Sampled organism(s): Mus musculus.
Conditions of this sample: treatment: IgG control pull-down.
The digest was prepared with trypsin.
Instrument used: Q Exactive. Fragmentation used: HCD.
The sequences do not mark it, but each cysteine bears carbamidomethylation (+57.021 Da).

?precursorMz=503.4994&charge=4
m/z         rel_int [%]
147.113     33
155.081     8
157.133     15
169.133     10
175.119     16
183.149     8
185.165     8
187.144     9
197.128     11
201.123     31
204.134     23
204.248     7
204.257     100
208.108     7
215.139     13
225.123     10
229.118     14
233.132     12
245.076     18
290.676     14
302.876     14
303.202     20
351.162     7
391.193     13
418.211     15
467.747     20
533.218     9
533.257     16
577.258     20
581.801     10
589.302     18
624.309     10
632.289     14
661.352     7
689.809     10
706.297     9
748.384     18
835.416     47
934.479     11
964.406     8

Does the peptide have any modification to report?
Yes, it is modified: oxidation on M1.

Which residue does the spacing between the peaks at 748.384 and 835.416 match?
The gap equals 87.032 and corresponds to serine (S), which has a residue mass of 87.032.

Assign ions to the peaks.
* 147.113 = y1 +K
* 204.134 = y2 +G
* 303.202 = y3 +V
* 533.257 = y5 +DD
* 661.352 = y6 +K
* 748.384 = y7 +S
* 835.416 = y8 +S
* 418.211 = y8^2
* 934.479 = y9 +V
* 467.747 = y9^2
* 581.801 = y11^2 +DL
* 589.302 = b5
* 964.406 = b8 +MED
* 197.128 = b2-CH4SO
* 233.132 = a2
* 201.123 = internal DL-CO
* 229.118 = internal DL
* 245.076 = internal ED

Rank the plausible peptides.
1) M[Oxidation]LKAEMEDLVSSKDDVGK 0.90
2) MLKAEM[Oxidation]EDLVSSKDDVGK 0.10
These differ only in where the modification sits.